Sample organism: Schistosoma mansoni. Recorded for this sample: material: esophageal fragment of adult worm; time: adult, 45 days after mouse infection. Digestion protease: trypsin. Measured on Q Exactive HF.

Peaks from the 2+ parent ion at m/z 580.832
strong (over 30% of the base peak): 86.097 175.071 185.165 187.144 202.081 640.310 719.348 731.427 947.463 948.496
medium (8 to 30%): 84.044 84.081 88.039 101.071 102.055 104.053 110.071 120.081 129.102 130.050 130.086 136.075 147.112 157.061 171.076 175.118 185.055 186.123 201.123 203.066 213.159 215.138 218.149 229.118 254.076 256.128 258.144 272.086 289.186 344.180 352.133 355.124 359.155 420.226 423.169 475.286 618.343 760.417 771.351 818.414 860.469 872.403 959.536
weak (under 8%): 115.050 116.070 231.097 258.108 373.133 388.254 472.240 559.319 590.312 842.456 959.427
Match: IVSTAVDSLQK, 90%
Modified residues: none
Formula: C50H89N13O18
Theoretical neutral mass: 1159.6449 Da
Bonds covered: 6 of 10
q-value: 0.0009
Protein: Putative brefeldin A-inhibited guanine nucleotide-exchange protein (A0A3Q0KMF2)
Protein positions: 147-157
Organism: Schistosoma mansoni
Neutral mass: 1159.649 Da
Fragment assignments:
  84.044 immonium Q-NH3
  84.081 immonium K-NH3
  86.097 immonium L/I
  88.039 immonium D
  101.071 immonium Q
  129.102 y1-H2O+
  130.086 y1-NH3+
  147.112 y1+
  185.165 a2+
  213.159 b2+
  258.144 y2-NH3+
  388.254 y3+
  475.286 y4+
  590.312 y5+
  760.417 y7+
  948.496 y9+
Probably mixed in: DSSTMGYMAAK (2+), giving b2+ 203.066, y2+ 218.149, y3+ 289.186, y4+ 420.226, y6+ 640.310, y7+ 771.351, y8+ 872.403, y9+ 959.427